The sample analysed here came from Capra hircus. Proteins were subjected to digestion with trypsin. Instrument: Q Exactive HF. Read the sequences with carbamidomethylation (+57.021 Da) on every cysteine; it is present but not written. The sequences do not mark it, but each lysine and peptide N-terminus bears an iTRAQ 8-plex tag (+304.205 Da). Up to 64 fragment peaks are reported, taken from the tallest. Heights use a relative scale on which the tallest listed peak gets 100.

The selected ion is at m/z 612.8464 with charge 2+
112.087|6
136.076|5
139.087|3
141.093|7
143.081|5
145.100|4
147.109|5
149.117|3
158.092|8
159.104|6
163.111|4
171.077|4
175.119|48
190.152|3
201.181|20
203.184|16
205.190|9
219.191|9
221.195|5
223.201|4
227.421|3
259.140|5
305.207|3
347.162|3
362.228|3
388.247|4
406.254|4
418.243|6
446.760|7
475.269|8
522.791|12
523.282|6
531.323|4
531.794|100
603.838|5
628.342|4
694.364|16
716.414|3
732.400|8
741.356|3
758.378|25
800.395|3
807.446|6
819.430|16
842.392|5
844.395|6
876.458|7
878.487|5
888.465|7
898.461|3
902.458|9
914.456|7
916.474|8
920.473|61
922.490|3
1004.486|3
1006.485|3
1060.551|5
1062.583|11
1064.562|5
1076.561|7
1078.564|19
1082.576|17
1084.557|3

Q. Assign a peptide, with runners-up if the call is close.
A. TSSNLAATR (confidence 99%)

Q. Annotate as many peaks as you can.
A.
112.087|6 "imm. R-NH3"
136.076|5 "unassigned"
139.087|3 "unassigned"
141.093|7 "unassigned"
143.081|5 "unassigned"
145.100|4 "unassigned"
147.109|5 "unassigned"
149.117|3 "unassigned"
158.092|8 "y1-NH3"
159.104|6 "unassigned"
163.111|4 "unassigned"
171.077|4 "unassigned"
175.119|48 "y1"
190.152|3 "unassigned"
201.181|20 "unassigned"
203.184|16 "unassigned"
205.190|9 "unassigned"
219.191|9 "unassigned"
221.195|5 "unassigned"
223.201|4 "unassigned"
227.421|3 "unassigned"
259.140|5 "y2-NH3"
305.207|3 "unassigned"
347.162|3 "unassigned"
362.228|3 "unassigned"
388.247|4 "unassigned"
406.254|4 "b1"
418.243|6 "y4"
446.760|7 "unassigned"
475.269|8 "unassigned"
522.791|12 "unassigned"
523.282|6 "unassigned"
531.323|4 "y5"
531.794|100 "unassigned"
603.838|5 "p-H2O++"
628.342|4 "y6-NH3"
694.364|16 "b4"
716.414|3 "unassigned"
732.400|8 "y7"
741.356|3 "unassigned"
758.378|25 "unassigned"
800.395|3 "unassigned"
807.446|6 "b5"
819.430|16 "y8"
842.392|5 "unassigned"
844.395|6 "unassigned"
876.458|7 "unassigned"
878.487|5 "b6"
888.465|7 "unassigned"
898.461|3 "unassigned"
902.458|9 "unassigned"
914.456|7 "unassigned"
916.474|8 "unassigned"
920.473|61 "unassigned"
922.490|3 "unassigned"
1004.486|3 "unassigned"
1006.485|3 "unassigned"
1060.551|5 "unassigned"
1062.583|11 "unassigned"
1064.562|5 "unassigned"
1076.561|7 "unassigned"
1078.564|19 "unassigned"
1082.576|17 "unassigned"
1084.557|3 "unassigned"

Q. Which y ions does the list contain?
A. y1, y4, y5, y7 and y8.

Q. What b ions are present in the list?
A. b1, b4, b5 and b6.

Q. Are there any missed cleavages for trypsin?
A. None were missed.

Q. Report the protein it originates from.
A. Protein polybromo-1 (A0A8C2SK16), residues 301 to 309 (not unique: other genes encoding it, 4).